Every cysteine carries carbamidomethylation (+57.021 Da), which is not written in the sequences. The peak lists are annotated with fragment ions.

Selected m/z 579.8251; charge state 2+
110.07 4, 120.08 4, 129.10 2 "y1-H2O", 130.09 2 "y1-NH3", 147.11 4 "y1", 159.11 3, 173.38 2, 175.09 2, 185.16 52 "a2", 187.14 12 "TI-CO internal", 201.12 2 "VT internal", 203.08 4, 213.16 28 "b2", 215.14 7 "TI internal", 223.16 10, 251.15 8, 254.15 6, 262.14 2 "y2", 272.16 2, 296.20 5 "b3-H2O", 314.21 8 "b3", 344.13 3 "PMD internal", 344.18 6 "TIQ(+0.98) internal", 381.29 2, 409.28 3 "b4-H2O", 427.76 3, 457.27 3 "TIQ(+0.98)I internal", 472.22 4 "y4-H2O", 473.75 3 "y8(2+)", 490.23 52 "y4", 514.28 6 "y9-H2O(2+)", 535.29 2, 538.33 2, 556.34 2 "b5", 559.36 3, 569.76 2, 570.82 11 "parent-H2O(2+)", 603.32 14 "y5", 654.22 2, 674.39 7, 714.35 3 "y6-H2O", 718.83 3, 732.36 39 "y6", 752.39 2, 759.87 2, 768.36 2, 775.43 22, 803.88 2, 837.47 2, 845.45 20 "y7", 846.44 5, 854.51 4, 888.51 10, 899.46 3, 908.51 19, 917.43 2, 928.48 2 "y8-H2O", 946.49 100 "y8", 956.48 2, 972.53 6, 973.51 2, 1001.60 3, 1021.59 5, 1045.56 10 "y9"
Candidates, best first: {"IVTIQ(+0.98)IPMDK": "near certain"}
Mods: deamidation on Q5 | Molecular formula: C52H91N11O16S | Theoretical neutral mass: 1157.6366 Da | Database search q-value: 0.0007 | Protein match: Polyribonucleotide nucleotidyltransferase (pnp, A0A0D8FYI0) | Residues: 576-585 | Protein's organism: Ferrimicrobium acidiphilum | Stretches of unproven order: P7-M8

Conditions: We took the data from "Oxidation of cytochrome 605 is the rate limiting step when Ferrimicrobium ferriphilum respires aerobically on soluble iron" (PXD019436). Species sampled: Ferrimicrobium acidiphilum DSM 19497. Recorded for this sample: strain: DSM 19497; material: cells. Proteolysis: trypsin. Instrument = Orbitrap Fusion; fragmentation = HCD.